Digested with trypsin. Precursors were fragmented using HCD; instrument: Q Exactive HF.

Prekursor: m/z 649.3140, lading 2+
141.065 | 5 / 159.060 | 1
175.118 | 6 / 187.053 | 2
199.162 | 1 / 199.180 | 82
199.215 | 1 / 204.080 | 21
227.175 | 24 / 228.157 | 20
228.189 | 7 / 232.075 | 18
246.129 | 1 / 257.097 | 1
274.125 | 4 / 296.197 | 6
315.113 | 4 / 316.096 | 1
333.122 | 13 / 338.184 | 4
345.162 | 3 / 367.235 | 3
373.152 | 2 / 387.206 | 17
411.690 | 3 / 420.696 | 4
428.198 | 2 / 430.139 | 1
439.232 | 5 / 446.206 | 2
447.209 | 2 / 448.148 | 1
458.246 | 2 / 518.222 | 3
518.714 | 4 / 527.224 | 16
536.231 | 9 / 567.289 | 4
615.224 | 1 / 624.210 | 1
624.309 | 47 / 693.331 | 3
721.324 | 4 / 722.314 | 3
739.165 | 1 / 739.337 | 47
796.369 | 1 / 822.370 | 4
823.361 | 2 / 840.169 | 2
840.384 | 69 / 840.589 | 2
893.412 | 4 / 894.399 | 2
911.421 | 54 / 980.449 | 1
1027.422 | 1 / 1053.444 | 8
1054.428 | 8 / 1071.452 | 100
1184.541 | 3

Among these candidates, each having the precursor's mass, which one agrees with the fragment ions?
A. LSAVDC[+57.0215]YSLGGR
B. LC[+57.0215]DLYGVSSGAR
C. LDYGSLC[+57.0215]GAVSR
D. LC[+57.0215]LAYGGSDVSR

Candidate D. Matched ions (b and y): 2 for A, 4 for B, 3 for C and 9 for D.

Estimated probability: 0.99
Annotation: y1 at 175.118, a2 at 246.129, b2 at 274.125, internal C[+57.0215]LA at 345.162, b3 at 387.206, y8-H2O++ at 411.690, y8++ at 420.696, y9-H2O++ at 447.209, b4 at 458.246, b8 at 822.370, y8-NH3 at 823.361, y8 at 840.384, y9-H2O at 893.412, y9-NH3 at 894.399, y9 at 911.421, y11 at 1184.541